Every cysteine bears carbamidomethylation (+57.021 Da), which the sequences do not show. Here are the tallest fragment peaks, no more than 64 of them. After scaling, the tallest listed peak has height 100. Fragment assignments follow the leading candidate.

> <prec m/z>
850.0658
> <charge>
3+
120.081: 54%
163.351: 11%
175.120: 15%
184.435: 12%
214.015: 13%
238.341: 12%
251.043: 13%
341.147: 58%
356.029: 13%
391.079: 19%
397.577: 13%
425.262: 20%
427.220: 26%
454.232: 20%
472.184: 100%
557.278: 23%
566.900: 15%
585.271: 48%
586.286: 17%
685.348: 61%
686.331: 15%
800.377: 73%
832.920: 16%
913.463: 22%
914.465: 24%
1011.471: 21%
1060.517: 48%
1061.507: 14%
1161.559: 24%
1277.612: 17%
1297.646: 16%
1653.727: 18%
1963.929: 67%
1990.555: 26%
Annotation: 175.120 is y(1) +R | 425.262 is y(3) +HL | 685.348 is y(5) +ME | 800.377 is y(6) +D | 913.463 is y(7) +L | 1060.517 is y(8) +F | 1161.559 is y(9) +T | 1963.929 is y(16) | 472.184 is b(4) | 585.271 is b(5) +I | 1011.471 is b(9) | 557.278 is a(5) | 341.147 is int PNE | 427.220 is int PTLD | 454.232 is int PNEI | 120.081 is immonium F | 914.465 is y(7)+i
Rank 1: MPNEIPTLDFNDTFLDMEHLR - 99%
Calculated monoisotopic mass: 2547.1774 Da; Precursor mass error: -0.7 ppm; Cleavages seen: 10 of 20; Order not fixed by the main ion series: M1-E4, P6-D9, F10-D12, M17-E18, H19-L20

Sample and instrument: Species listed for the study: Spodoptera frugiperda and Trichoplusia ni. Conditions of this sample: strain: High Five; material: cells; extract: tryptic peptides, high pH reversed-phase prefractionated; method: MaxQuant Andromeda peak list, HCD FTMS. Proteolytic enzyme: trypsin. The peak lists were processed by MaxQuant, which moves fragments of known charge to their 1+ m/z.